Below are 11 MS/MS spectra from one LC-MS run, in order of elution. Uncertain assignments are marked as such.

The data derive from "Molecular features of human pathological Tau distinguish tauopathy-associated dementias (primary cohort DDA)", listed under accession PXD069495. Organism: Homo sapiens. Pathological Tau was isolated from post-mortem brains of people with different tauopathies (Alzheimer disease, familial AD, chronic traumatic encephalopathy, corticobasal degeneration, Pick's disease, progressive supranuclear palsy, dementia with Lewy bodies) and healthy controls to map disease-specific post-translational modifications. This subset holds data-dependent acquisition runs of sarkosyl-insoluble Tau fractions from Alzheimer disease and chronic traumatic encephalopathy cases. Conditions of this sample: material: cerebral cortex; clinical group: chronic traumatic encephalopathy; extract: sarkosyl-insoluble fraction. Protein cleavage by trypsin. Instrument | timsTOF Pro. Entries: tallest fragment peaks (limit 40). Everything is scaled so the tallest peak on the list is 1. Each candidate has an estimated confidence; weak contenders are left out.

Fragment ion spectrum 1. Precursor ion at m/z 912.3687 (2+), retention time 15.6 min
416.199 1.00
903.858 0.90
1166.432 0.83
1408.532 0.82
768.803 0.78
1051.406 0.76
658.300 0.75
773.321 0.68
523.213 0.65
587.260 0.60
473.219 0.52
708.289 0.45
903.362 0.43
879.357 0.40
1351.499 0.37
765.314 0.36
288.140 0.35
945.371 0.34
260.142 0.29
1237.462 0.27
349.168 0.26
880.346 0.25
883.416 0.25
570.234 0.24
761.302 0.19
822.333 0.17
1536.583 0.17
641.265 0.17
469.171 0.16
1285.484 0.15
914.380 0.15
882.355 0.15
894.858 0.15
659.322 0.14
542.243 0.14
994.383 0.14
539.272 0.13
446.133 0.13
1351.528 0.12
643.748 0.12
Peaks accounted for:
mz,ion
260.142,a2
288.140,b2
349.168,y2
416.199,b3
473.219,b4
523.213,y3
570.234,b5-NH3
587.260,b5
641.265,b6-NH3
658.300,b6
708.289,y5
765.314,y6
768.803,y15(2+)
773.321,b7
822.333,y7
879.357,y8
903.362,precursor-H2O(2+)
903.858,precursor-NH3(2+)
945.371,b9
994.383,y9
1051.406,y10
1166.432,y11
1237.462,y12
1351.499,y13
1408.532,y14
1536.583,y15
Peptide: C[Propionamide]LQGNADGDGGGGQC[Propionamide]C[Propionamide]R [99%]
PTMs: propionamide on C1, propionamide on C15 and propionamide on C16
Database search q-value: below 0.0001
Neutral mass: 1822.723 Da
Residues whose order the peaks leave open: C1-L2, G13-Q14, C16-R17

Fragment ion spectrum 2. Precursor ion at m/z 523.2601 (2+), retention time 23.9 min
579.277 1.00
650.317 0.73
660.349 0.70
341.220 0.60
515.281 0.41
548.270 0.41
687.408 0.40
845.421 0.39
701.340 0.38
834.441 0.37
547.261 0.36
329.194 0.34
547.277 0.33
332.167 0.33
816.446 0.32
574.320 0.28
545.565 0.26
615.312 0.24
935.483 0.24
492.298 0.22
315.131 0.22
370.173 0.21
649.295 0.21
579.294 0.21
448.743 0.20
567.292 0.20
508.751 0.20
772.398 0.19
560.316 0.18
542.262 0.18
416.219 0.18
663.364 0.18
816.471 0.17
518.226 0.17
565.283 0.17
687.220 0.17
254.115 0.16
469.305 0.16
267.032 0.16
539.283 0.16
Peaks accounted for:
mz,ion
315.131,b4
329.194,y3
416.219,y4
547.261,y5
660.349,y6
845.421,y9
Peptide: EAGGALMSPGR [99%]
PTMs: none
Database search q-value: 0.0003
Neutral mass: 1044.506 Da
Residues whose order the peaks leave open: E1-A2, P9-R11

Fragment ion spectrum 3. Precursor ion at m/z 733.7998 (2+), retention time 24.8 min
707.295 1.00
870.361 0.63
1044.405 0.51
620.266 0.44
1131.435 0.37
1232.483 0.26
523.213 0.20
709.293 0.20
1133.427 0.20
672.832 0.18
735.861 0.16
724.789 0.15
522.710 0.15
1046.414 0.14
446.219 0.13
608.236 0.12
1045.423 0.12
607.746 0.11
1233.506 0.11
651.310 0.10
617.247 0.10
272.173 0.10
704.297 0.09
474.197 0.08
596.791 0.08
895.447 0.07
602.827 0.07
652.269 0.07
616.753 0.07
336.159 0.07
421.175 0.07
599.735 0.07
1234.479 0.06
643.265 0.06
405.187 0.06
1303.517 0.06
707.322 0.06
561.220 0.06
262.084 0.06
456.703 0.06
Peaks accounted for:
mz,ion
262.084,int SC[Propionamide]
272.173,y2
336.159,b3
446.219,y3
522.710,y7(2+)
607.746,y9-H2O(2+)
608.236,y9-NH3(2+)
616.753,y9(2+)
620.266,y4
643.265,y10-H2O(2+)
652.269,y10(2+)
707.295,y5
724.789,precursor-H2O(2+)
870.361,y6
1044.405,y7
1131.435,y8
1232.483,y9
1303.517,y10
Peptide: YATSC[Propionamide]YSC[Propionamide]C[Propionamide]PR [99%]
PTMs: propionamide on C5, propionamide on C8 and propionamide on C9
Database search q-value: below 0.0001
Neutral mass: 1465.585 Da
Residues whose order the peaks leave open: P10-R11

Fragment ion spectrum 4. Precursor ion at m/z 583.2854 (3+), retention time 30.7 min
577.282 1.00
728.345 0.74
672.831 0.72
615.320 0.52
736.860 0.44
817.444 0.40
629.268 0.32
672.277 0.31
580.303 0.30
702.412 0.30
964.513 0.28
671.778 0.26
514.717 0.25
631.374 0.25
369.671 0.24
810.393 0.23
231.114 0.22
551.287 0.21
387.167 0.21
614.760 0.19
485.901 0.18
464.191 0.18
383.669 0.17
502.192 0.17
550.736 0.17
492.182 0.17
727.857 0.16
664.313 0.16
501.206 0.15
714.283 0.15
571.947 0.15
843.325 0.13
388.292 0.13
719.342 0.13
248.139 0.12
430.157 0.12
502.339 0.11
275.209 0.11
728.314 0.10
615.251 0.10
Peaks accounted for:
mz,ion
248.139,a2
275.209,y2
383.669,b7-H2O(2+)
387.167,b3-NH3
388.292,y3
430.157,int DAEN
501.206,b4-H2O
502.192,b4-NH3
502.339,y4
514.717,b9-H2O(2+)
551.287,y9(2+)
577.282,precursor-H2O(3+)
614.760,b11-H2O(2+)
615.251,b11-NH3(2+)
615.320,y11(2+)
629.268,b6-H2O
631.374,y5
664.313,y12-NH3(2+)
671.778,b12-H2O(2+)
672.277,b12-NH3(2+)
672.831,y12(2+)
702.412,y6
727.857,y13-H2O(2+)
728.314,b13-H2O(2+)
728.345,y13-NH3(2+)
736.860,y13(2+)
810.393,y14(2+)
817.444,y7
964.513,y8
Peptide: QFQDAGHFDAENIKK [99%]
PTMs: none
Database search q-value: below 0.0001
Neutral mass: 1746.834 Da
Residues whose order the peaks leave open: A5-G6

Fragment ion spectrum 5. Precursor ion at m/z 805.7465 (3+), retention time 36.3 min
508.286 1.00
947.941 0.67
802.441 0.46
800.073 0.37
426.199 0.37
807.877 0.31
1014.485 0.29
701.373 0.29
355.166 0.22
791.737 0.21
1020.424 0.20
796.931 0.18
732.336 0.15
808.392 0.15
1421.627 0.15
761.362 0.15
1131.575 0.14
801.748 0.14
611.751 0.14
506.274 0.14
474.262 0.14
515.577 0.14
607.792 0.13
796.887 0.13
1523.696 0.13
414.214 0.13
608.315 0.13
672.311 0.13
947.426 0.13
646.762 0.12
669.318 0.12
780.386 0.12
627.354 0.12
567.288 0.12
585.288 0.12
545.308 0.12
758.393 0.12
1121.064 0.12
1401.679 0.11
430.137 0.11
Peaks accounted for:
mz,ion
414.214,b3
508.286,y9(2+)
701.373,y13(2+)
800.073,precursor-NH3(3+)
802.441,y7
1014.485,b9
1121.064,b21(2+)
Peptide: RQEGAETLELSADGRPVTTQTR [60%]
Neutral mass: 2414.218 Da

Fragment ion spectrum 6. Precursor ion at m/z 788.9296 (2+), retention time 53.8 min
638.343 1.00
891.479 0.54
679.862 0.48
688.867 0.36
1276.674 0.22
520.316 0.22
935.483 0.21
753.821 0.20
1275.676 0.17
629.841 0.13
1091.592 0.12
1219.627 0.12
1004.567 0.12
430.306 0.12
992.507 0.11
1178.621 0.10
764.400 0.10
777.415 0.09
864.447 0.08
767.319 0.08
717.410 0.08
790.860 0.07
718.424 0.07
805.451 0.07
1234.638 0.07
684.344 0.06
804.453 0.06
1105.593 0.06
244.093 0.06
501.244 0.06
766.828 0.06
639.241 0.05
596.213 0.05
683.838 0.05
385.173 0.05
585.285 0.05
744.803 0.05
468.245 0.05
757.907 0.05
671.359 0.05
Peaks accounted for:
mz,ion
468.245,b5-H2O
638.343,y12(2+)
679.862,y13-H2O(2+)
688.867,y13(2+)
717.410,y6
804.453,y7
891.479,y8
1004.567,y9
1091.592,y10
1178.621,y11
1275.676,y12
1276.674,y12 M+1
Peptide: LSTPSSLSSSQEILK [99%]
PTMs: none
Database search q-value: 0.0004
Neutral mass: 1575.845 Da
Residues whose order the peaks leave open: L1-S2, S10-K15

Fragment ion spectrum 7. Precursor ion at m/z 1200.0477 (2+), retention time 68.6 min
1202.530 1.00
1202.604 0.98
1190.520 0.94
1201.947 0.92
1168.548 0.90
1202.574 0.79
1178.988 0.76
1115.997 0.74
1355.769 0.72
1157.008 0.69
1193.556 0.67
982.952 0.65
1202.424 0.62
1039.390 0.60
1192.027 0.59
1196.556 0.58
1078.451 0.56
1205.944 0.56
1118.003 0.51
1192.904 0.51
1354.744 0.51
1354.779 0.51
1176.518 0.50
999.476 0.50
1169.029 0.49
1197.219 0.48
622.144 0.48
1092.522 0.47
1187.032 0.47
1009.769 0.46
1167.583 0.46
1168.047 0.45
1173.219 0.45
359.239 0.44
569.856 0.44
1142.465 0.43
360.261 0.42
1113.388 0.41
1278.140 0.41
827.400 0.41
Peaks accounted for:
mz,ion
359.239,y3
1168.047,precursor-CH4SO(2+)
1168.548,precursor-CH4SO(2+) M+1
1193.556,y10
Peptide: [Gln->pyro-Glu]-QM[Oxidation]AYENLNDKDQELGEYLAR [60%]
Neutral mass: 2398.081 Da

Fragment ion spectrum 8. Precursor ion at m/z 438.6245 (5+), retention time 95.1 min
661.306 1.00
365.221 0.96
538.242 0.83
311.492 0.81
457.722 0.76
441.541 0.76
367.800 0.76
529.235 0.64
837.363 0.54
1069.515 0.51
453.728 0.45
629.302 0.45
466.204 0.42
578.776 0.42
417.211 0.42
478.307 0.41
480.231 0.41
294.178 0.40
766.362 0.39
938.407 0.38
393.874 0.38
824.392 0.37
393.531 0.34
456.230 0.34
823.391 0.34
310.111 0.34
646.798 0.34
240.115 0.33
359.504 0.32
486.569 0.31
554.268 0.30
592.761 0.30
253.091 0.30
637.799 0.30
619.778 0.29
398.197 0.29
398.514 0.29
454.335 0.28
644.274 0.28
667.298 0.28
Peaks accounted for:
mz,ion
294.178,y2
365.221,y3
478.307,y4
554.268,b5-H2O
661.306,b12(2+)
1069.515,b10
Peptide: FVHTSFHGVGHDYVQLAFK [90%]
PTMs: none
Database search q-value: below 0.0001
Neutral mass: 2188.086 Da
Residues whose order the peaks leave open: F1-G10, H11-D12, Y13-Q15, F18-K19

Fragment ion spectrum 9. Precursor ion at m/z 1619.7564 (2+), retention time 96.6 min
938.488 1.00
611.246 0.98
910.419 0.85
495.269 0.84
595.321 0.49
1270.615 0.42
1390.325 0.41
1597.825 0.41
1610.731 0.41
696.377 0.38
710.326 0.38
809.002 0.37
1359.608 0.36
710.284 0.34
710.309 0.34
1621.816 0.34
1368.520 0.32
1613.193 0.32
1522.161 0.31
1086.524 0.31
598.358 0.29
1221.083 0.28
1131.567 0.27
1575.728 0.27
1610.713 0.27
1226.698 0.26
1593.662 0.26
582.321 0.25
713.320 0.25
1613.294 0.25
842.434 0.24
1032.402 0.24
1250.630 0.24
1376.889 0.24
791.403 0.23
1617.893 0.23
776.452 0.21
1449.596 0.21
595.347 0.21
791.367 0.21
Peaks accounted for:
mz,ion
582.321,int PNAVVT
595.321,b6
611.246,y5
696.377,b7
710.309,y6
791.367,y7-H2O
910.419,y8
938.488,b9
1610.731,precursor-H2O(2+)
Peptide: NPNAVVTLENWQFEEWGSQVTVVSSDM[Oxidation]R [60%]
Neutral mass: 3237.498 Da

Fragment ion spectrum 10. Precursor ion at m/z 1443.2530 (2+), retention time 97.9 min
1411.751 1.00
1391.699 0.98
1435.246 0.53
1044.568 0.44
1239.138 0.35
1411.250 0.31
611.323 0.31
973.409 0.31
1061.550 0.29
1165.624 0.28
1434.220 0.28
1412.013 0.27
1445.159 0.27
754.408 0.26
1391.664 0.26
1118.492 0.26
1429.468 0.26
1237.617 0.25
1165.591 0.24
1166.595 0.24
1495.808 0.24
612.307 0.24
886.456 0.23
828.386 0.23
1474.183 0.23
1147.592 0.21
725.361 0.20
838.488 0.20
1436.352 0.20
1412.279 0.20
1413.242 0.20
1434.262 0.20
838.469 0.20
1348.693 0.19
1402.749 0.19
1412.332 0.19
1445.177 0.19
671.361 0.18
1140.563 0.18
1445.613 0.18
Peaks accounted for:
mz,ion
671.361,b8
754.408,b9-CH4SO
1044.568,b11
1147.592,y11-H2O
1165.591,y11
1166.595,y11 M+1
1237.617,y23(2+)
1391.699,y13
1411.250,precursor-CH4SO(2+)
1411.751,precursor-CH4SO(2+) M+1
1434.220,precursor-H2O(2+)
Peptide: AALVGGTTM[Oxidation]IIDHVVPEPGSSLLTSFEK [60%]
Neutral mass: 2884.491 Da

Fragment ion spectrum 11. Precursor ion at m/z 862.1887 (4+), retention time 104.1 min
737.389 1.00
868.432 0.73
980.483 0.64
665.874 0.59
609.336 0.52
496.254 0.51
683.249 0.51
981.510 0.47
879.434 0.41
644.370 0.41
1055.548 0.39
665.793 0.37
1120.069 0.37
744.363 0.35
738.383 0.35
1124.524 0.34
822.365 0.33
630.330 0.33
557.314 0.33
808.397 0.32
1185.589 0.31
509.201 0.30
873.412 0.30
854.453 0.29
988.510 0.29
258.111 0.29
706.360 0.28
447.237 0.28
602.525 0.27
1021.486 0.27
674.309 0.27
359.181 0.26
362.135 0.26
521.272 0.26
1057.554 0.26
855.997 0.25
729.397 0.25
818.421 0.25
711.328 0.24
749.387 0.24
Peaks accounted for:
mz,ion
644.370,y5
711.328,b19(3+)
818.421,y6
980.483,b10
988.510,y8
Peptide: NHGLVSVGESVEEAFYYIHNLVVAC[Propionamide]EIQVR [60%]
Neutral mass: 3444.726 Da